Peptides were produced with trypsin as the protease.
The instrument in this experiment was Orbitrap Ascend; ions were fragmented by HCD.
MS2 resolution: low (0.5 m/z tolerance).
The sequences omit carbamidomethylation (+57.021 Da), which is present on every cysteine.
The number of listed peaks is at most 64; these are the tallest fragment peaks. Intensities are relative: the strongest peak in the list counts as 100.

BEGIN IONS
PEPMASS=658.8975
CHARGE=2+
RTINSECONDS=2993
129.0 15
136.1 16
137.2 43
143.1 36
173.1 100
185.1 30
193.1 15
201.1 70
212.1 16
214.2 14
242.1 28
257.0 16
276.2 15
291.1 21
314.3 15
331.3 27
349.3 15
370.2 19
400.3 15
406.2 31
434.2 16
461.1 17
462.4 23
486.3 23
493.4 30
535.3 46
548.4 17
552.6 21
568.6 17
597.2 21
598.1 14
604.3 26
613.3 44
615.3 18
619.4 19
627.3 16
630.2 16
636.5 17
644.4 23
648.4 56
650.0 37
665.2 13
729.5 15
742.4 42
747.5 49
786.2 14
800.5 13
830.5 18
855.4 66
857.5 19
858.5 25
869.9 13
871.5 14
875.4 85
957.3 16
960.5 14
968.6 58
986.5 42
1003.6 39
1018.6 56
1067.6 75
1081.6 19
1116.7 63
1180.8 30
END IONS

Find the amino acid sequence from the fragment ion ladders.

The neutral mass calculated from the precursor m/z 658.8975 and charge 2+ is 1315.780 Da.

y series from the C-terminal end, starting value H2O + H+ (19.018):
y 185.1: +166.1 = a stretch that the mass alone does not identify
y 314.3: +129.2 = E
y 613.3: +299.0 = a gap (could be L/I + W, in either order)
y 742.4: +129.1 = E
y 855.4: +113.0 = L/I
y 968.6: +113.2 = L/I
y 1067.6: +99.0 = V
y 1180.8: +113.2 = L/I
Gap between the last y ion and the whole peptide (MH+): 136.0 = a stretch that the mass alone does not identify

b fragments, read from the N-terminus, starting with one proton (1.007):
b 349.3: +348.3 = a stretch that the mass alone does not identify
b 462.4: +113.1 = L/I
b 1003.6: +541.2 = a stretch that the mass alone does not identify
Last b -> MH+ - H2O (whole peptide): 295.2 = a stretch that the mass alone does not identify

Together the steps give {136.0}LVLLE{299.0}E{166.1}, with each open stretch written as its mass. Mass does not tell L from I, so L stands for either.

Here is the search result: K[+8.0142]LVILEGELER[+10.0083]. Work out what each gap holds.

136.0 Da is K[+8.0142], whose residues add up to 136.109.
299.0 Da is GEL, whose residues add up to 299.148.
166.1 Da is R[+10.0083], whose residues add up to 166.109.
Calculated mass 1315.783 Da; observed 1315.780 Da.

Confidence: 99%
Fragment assignments: 185.1 y(1), 314.3 y(2), 613.3 y(5), 742.4 y(6), 855.4 y(7), 968.6 y(8), 1067.6 y(9), 1180.8 y(10), 349.3 b(3), 462.4 b(4), 1003.6 b(9), 331.3 b(3)-H2O, 650.0 precursor-H2O²⁺